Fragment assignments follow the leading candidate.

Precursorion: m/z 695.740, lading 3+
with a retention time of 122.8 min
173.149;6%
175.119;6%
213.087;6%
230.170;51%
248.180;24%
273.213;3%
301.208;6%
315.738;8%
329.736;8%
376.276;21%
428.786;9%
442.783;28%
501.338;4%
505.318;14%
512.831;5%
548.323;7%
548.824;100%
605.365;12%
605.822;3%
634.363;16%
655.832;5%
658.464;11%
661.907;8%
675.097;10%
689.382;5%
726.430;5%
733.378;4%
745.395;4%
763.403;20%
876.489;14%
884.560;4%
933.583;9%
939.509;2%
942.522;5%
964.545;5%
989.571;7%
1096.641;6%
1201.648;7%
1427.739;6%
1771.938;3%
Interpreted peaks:
- b6++, 548.824
- tag ion, 230.170
- b4++, 442.783
- y1+, 376.276
- y4+, 763.403
- y3+, 634.363
- y5+, 876.489
- y2+, 505.318
- b7++, 605.365
- b2+, 658.464
- b2++, 329.736
- b8++, 661.907
- y6+, 989.571
- y8+, 1201.648
- PD internal, 213.087
- b6+, 1096.641
- y10+, 1427.739
- b1+, 301.208
- b9++, 726.430
- y4-H2O+, 745.395
- b4+, 884.560
- a1+, 273.213
Call: (tmt)-AK(tmt)PEPDILEEEK(tmt)
Confidence: secure, 99%
Calculated mass: 2084.1974 Da
Intensity explained: 75%
Backbone bonds with an ion: 9 of 11
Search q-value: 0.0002
Source protein: Transmembrane protein 192 (TMEM192, Q8IY95)
Protein's organism: Homo sapiens
Observed mass: 2084.198 Da
Residues the ladder does not order: P3-E4, P5-D6

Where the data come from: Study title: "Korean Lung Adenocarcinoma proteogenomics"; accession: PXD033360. Derived from Homo sapiens. The sample: material: lung tissue; clinical group: never-smoker lung adenocarcinoma without EGFR or ALK alteration; extract: tryptic peptides, high-pH reversed-phase fraction, global proteome; fraction: 4. Enzyme used for proteolysis: trypsin. Peptides were fragmented with HCD and the spectra were recorded on Q Exactive.